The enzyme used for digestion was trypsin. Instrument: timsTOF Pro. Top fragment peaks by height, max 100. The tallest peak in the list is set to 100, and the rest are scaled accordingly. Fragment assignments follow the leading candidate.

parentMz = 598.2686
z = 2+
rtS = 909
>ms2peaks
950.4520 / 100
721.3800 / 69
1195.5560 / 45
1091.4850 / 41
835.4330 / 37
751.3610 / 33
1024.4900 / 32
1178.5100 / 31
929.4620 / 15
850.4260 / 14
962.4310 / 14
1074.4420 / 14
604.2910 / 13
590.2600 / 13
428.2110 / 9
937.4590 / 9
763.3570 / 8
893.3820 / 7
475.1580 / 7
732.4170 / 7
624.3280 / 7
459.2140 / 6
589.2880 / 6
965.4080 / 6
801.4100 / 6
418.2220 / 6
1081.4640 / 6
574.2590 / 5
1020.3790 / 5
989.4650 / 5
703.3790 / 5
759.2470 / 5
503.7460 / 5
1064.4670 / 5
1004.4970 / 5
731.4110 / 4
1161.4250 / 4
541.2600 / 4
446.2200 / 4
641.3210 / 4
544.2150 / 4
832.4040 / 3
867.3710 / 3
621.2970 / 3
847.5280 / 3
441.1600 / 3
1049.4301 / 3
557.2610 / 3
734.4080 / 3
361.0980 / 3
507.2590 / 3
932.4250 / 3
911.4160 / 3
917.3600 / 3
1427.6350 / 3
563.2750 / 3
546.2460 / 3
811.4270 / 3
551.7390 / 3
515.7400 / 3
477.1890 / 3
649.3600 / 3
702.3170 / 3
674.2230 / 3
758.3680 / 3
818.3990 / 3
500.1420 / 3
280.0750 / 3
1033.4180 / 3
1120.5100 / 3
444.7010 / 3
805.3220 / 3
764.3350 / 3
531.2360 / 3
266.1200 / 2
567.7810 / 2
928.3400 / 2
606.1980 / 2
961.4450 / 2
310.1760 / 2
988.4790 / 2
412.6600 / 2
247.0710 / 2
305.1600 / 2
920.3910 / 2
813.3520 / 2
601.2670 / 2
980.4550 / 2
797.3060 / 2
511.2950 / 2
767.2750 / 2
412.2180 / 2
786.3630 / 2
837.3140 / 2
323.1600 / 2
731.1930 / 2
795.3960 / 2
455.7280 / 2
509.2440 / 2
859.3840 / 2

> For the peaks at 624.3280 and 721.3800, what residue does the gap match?
The gap is 97.0520, which matches proline (P), residue mass 97.0528.

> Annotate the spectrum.
y2: 310.1760
int. PNSL: 412.2180
y7^2: 418.2220
b4: 475.1580
y9^2: 541.2600
y5: 624.3280
y6-H2O: 703.3790
y6: 721.3800
y7-NH3: 818.3990
y7: 835.4330
y8-H2O: 932.4250
y8: 950.4520
b9: 1049.4301
y9-NH3: 1064.4670

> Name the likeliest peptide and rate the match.
NMDNPNSLYK
Confidence: very strong, 99%
Alternative assignments: none found

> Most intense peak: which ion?
The ion y8 accounts for m/z 950.4520: the last 8 residues (DNPNSLYK), charge 1+.